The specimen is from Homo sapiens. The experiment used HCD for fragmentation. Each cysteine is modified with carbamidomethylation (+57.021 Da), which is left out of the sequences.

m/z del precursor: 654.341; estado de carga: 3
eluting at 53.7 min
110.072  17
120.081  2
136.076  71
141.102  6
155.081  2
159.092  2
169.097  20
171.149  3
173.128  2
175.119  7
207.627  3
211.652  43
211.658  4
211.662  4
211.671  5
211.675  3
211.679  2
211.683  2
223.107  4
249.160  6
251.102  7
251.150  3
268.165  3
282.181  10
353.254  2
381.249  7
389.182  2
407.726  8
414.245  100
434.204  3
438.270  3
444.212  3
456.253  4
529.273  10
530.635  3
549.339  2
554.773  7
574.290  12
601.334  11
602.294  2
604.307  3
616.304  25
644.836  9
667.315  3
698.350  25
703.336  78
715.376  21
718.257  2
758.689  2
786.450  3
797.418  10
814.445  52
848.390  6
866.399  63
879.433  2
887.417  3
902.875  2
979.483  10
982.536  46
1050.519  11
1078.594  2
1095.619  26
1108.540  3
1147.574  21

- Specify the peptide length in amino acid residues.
  Peptide length = 19 residues.

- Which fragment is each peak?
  [(175.119, "y1 +R"), (414.245, "y4 +PAA"), (207.627, "y4++"), (529.273, "y5 +D"), (616.304, "y6 +S"), (703.336, "y7 +S"), (866.399, "y8 +Y"), (979.483, "y9 +L"), (1050.519, "y10 +A"), (1147.574, "y11 +P"), (574.290, "y11++"), (155.081, "b2 +PG"), (268.165, "b3 +L"), (381.249, "b4 +L"), (438.270, "b5 +G"), (601.334, "b6 +Y"), (715.376, "b7 +N"), (814.445, "b8 +V"), (982.536, "b10 +PA"), (1095.619, "b11 +L"), (848.390, "y8-H2O"), (698.350, "b7-NH3"), (797.418, "b8-NH3"), (1078.594, "b11-NH3"), (353.254, "a4"), (786.450, "a8"), (141.102, "internal-PA-CO"), (169.097, "internal-PA"), (223.107, "internal-YS-CO"), (251.102, "internal-YS"), (282.181, "internal-PAL"), (434.204, "internal-GYNV"), (136.076, "immonium Y")]

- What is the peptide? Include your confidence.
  {"PGLLGYNVPALYSSDPAAR": "99%"}

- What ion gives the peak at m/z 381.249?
  The peak at m/z 381.249 is assigned to b4, which represents the first 4 residues (PGLL), charge 1+.

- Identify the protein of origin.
  Atrophin-1 (ATN1, P54259), residues 913 to 931.

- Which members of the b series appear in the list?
  b2, b3, b4, b5, b6, b7, b8, b10 and b11.

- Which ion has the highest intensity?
  m/z 414.245 is y4: the last 4 residues (PAAR), charge 1+.